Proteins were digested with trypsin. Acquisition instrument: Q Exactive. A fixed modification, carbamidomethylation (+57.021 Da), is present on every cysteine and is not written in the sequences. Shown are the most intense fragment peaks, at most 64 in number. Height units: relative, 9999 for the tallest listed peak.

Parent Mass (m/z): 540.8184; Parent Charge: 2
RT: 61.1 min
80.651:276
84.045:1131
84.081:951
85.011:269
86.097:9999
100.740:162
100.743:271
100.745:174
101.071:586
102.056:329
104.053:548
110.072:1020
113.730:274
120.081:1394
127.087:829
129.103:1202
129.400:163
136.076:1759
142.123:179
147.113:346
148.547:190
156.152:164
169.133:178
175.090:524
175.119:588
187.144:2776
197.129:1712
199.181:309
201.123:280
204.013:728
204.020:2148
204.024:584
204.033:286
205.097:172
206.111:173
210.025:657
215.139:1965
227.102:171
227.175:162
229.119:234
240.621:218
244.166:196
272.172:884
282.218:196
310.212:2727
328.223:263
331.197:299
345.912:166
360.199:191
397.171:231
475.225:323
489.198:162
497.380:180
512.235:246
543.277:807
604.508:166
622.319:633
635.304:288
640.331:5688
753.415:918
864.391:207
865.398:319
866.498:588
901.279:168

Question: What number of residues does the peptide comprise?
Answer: Length: 10 residues.

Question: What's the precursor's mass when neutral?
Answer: 1079.622 Da, the result of (m/z minus 1.00728) times 2.

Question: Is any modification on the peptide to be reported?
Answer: The answer is no.

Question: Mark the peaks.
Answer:
mz,ion
147.11,y1+
244.17,y2+
331.20,y3+
543.28,y5+
640.33,y6+
753.42,y7+
866.50,y8+
215.14,b2+
328.22,b3+
129.10,y1-H2O+
622.32,y6-H2O+
197.13,b2-H2O+
310.21,b3-H2O+
187.14,a2+
199.18,internal LL-CO
227.18,internal LL
397.17,internal PPDS
84.08,imm. K-NH3
86.10,imm. L/I

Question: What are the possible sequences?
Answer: LTLLPPDSPK (0.99)

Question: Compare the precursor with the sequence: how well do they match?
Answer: By calculation the m/z is 540.8186, which means an error of -0.4 ppm.